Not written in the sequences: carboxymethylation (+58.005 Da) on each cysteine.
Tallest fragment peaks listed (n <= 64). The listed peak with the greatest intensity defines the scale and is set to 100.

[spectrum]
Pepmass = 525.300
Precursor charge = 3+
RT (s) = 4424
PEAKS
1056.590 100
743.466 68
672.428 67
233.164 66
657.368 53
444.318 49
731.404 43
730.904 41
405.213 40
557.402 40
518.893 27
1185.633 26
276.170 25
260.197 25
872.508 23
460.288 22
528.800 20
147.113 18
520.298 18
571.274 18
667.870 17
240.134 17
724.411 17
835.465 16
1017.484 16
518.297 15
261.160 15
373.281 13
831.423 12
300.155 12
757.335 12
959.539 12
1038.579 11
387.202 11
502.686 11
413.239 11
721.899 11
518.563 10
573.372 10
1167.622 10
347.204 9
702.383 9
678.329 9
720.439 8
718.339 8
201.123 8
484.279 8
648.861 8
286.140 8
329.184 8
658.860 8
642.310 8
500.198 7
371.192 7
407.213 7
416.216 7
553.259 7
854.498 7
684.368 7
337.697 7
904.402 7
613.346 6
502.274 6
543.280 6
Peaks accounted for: 147.113 y1+ | 233.164 a2+ | 260.197 y2+ | 261.160 b2+ | 276.170 int(FK) | 300.155 int(ADI) | 371.192 int(ADIA) | 373.281 y3+ | 387.202 int(FKE-H2O) | 405.213 int(FKE) | 407.213 b7-H2O++ | 413.239 int(DIAL) | 416.216 b7++ | 444.318 y4+ | 500.198 int(PSEAD) | 518.297 b4+ | 528.800 y10++ | 557.402 y5+ | 648.861 y12-NH3++ | 657.368 y12++ | 672.428 y6+ | 684.368 b6-H2O+ | 702.383 b6+ | 721.899 y13-H2O++ | 730.904 y13++ | 731.404 y13++ iso1 | 743.466 y7+ | 831.423 b7+ | 854.498 y8-H2O+ | 872.508 y8+ | 959.539 y9+ | 1017.484 b9+ | 1038.579 y10-H2O+ | 1056.590 y10+ | 1167.622 y11-H2O+ | 1185.633 y11+
Match: LFKEPSEADIALLK - 99%
Theoretical neutral mass: 1572.8763 Da
Cleavages seen: 13 of 13
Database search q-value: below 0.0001
Stretches of unproven order: none

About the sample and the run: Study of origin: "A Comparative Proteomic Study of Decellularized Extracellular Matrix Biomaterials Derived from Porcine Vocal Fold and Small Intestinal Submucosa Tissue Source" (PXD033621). Organism: Sus scrofa. Sample conditions: material: vocal fold; treatment: native (not decellularized). Digestion enzyme: trypsin. Instrument = Orbitrap Fusion.